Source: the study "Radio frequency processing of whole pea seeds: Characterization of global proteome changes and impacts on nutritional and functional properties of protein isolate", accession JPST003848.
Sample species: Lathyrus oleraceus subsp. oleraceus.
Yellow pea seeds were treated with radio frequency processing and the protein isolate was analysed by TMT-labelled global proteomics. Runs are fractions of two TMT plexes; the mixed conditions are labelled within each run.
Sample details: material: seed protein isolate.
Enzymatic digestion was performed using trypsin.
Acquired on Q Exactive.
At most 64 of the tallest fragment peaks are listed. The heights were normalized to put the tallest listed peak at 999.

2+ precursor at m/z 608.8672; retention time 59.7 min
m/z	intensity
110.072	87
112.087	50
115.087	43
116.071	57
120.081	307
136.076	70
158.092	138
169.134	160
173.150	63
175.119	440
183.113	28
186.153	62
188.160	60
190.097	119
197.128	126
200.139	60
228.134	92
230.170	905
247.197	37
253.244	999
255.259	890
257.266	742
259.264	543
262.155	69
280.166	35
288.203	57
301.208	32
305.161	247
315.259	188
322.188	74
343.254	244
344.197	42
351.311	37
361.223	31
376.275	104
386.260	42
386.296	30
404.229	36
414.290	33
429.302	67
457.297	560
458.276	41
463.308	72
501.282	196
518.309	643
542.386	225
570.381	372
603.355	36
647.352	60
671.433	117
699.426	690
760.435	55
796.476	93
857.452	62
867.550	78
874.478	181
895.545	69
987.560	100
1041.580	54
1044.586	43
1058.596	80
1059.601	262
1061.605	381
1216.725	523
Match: [TMT6plex]-LNIEPVFR (0.99)
Formula: C54[13C]4H94N13[15N]O14 | Theoretical neutral mass: 1215.7178 Da | Precursor error: +1.6 ppm | Intensity explained: 54% | Cleavages seen: 7 of 7 | Source protein: acetylglutamate kinase (KIW84_050929, A0A9D5AD54) | Residues: 131-138 | Species: Pisum sativum | Order taken from the database: none
Interpreted peaks:
112.087  imm(R-NH3)
120.081  imm(F)
158.092  y1-NH3
175.119  y1
230.170  cleaved tag
305.161  y2-NH3
315.259  a1
322.188  y2
343.254  b1
344.197  internal-PVF
404.229  y3-NH3
429.302  a2
457.297  b2
501.282  y4-NH3
518.309  y4
542.386  a3
570.381  b3
647.352  y5
671.433  a4
699.426  b4
760.435  y6
796.476  b5
857.452  y7-NH3
867.550  a6
874.478  y7
895.545  b6
1216.725  precursor